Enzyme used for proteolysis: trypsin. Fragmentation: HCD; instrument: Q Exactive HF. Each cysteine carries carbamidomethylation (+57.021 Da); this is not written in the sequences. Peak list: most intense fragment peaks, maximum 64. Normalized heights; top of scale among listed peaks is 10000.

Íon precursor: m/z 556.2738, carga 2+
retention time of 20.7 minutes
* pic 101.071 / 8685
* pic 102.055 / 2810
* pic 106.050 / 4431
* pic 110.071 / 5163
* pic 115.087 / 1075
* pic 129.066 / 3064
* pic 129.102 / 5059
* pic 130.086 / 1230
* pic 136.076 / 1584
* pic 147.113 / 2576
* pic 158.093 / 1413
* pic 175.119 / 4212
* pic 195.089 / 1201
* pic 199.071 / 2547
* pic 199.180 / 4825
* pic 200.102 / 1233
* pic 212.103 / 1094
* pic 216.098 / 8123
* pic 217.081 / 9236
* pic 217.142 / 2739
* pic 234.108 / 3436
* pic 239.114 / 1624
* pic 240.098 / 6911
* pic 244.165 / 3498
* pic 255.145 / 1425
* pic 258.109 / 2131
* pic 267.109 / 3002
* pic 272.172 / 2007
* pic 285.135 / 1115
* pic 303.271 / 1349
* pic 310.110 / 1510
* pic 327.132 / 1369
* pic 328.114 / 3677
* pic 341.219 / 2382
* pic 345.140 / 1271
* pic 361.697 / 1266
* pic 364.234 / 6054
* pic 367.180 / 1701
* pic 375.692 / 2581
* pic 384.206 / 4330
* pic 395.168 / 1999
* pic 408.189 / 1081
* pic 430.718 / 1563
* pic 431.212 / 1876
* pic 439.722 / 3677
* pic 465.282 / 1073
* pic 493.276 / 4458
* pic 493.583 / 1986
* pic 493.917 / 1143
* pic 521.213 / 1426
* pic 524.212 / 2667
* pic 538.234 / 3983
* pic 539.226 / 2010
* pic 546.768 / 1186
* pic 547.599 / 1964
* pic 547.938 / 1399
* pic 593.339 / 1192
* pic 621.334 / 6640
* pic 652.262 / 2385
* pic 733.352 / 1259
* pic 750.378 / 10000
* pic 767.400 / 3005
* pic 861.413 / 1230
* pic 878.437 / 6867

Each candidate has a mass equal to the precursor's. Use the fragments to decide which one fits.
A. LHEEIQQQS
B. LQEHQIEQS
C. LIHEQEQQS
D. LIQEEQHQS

C, LIHEQEQQS. Match counts for b and y ions: 6 for A, 4 for B, 9 for C and 4 for D.

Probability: 0.99
Marked peaks:
- 101.071: Q immonium
- 102.055: E immonium
- 106.050: y1
- 110.071: H immonium
- 199.180: a2
- 216.098: y2-H2O
- 217.081: y2-NH3
- 234.108: y2
- 239.114: internal HE-CO
- 240.098: internal EQ-H2O
- 258.109: internal EQ
- 267.109: internal HE
- 345.140: y3-NH3
- 364.234: b3
- 367.180: b6-NH3++
- 375.692: b6++
- 395.168: internal HEQ
- 430.718: b7-H2O++
- 431.212: b7-NH3++
- 439.722: b7++
- 465.282: a4
- 493.276: b4
- 524.212: internal HEQE
- 593.339: a5
- 621.334: b5
- 733.352: b6-NH3
- 750.378: b6
- 861.413: b7-NH3
- 878.437: b7